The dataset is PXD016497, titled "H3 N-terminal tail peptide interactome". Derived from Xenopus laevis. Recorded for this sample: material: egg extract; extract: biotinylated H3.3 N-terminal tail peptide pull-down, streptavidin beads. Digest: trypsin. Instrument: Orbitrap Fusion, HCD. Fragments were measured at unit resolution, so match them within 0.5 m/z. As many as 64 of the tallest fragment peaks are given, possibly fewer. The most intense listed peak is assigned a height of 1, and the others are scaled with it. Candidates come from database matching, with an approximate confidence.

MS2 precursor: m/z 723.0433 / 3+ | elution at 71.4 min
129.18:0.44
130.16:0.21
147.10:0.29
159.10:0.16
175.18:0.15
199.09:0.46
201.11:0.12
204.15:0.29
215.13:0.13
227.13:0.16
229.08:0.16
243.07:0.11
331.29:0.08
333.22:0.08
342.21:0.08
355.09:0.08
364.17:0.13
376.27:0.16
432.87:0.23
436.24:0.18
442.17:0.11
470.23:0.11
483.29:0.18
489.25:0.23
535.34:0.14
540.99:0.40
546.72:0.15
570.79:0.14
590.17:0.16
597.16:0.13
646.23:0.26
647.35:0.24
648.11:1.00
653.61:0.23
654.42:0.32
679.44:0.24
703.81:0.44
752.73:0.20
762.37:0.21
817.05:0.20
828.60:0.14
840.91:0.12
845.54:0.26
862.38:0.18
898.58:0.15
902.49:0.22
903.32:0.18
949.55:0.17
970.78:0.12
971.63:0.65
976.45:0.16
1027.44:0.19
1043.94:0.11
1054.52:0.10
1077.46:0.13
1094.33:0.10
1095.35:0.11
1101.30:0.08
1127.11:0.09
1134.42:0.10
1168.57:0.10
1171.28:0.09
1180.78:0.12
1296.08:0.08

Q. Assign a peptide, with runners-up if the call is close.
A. LLHDVRQDLTDVVQVCEGK
ID confidence: very strong

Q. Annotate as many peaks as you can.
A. 147.10 (y1), 204.15 (y2), 333.22 (y3), 436.24 (y4), 535.34 (y5), 762.37 (y7), 976.45 (y9), 1077.46 (y10), 902.49 (y16²⁺), 648.11 (y17³⁺), 1027.44 (y18²⁺), 227.13 (b2), 364.17 (b3), 862.38 (b7), 703.81 (b12²⁺), 817.05 (b14²⁺), 129.18 (y1-H2O), 646.23 (y6-NH3), 199.09 (a2), 949.55 (a8), 653.61 (y12²⁺ or b11²⁺)

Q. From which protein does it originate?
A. Cytoplasmic dynein 1 heavy chain 1 (dync1h1.L, A0A1L8F9X9), residues 4422 to 4440 (other genes whose proteins hold it: 2).

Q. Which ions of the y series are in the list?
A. y1, y2, y3, y4, y5, y7, y9, y10, y16, y17 and y18.